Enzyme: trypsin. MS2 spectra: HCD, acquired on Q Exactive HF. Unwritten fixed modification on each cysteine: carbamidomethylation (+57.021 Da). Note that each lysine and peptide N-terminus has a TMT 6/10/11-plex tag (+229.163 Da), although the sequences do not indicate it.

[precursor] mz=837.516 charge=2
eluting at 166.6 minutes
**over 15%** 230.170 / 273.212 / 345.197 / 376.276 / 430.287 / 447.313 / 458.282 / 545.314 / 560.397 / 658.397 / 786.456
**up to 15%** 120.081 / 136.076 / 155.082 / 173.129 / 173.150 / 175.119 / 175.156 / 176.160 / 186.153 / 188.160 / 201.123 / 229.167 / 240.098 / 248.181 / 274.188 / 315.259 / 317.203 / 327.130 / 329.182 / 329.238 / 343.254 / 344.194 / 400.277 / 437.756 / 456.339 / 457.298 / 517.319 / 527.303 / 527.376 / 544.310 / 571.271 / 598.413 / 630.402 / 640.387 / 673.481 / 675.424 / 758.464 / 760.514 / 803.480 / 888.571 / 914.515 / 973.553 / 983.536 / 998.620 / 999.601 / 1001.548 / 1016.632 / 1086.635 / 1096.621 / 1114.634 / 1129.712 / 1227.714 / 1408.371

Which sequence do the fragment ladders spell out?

The precursor at m/z 837.516 with charge 2+ has a neutral mass of 1673.017 Da.

Stepping through the y ions from the C-terminus, beginning from water plus a proton (19.018):
y1 376.276: +357.258 = K(+229.16)
y2 447.313: +71.037 = A
y3 560.397: +113.084 = L/I
y4 673.481: +113.084 = L/I
y5 760.514: +87.033 = S
y6 888.571: +128.057 = Q
y7 1016.632: +128.061 = Q
y8 1129.712: +113.080 = L/I
How far from the last y ion to MH+? 544.31 = an open gap

b ladder (N-terminus first), start = proton (1.007):
b1 345.197: +344.190 = D with the terminal +229.16
b2 458.282: +113.085 = L/I
b3 545.314: +87.032 = S
b4 658.397: +113.083 = L/I
b5 786.456: +128.059 = Q
b6 914.515: +128.059 = Q
b7 1001.548: +87.033 = S
b8 1114.634: +113.086 = L/I
b9 1227.714: +113.080 = L/I
Step from the last b ion to MH+ less water: 428.30 = a gap that fits A + K(+229.16) (order open)

Assigned peptide DLSLQQSLIAK, theoretical mass 1673.013 Da. Caveat: nothing in these steps tells L from I.

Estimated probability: 0.99
Peak labels: 376.28: y1; 447.31: y2; 560.40: y3; 673.48: y4; 760.51: y5; 888.57: y6; 1016.63: y7; 1129.71: y8; 345.20: b1; 458.28: b2; 545.31: b3; 658.40: b4; 786.46: b5; 914.52: b6; 1001.55: b7; 1114.63: b8; 1227.71: b9; 998.62: y7-18; 999.60: y7-17; 527.30: b3-18; 640.39: b4-18; 983.54: b7-18; 1096.62: b8-18; 317.20: a1; 430.29: a2; 517.32: a3; 630.40: a4; 758.46: a5; 973.55: a7; 1086.64: a8; 173.13: LS-28 internal; 201.12: LS internal; 329.18: SLQ internal; 230.17: tag ion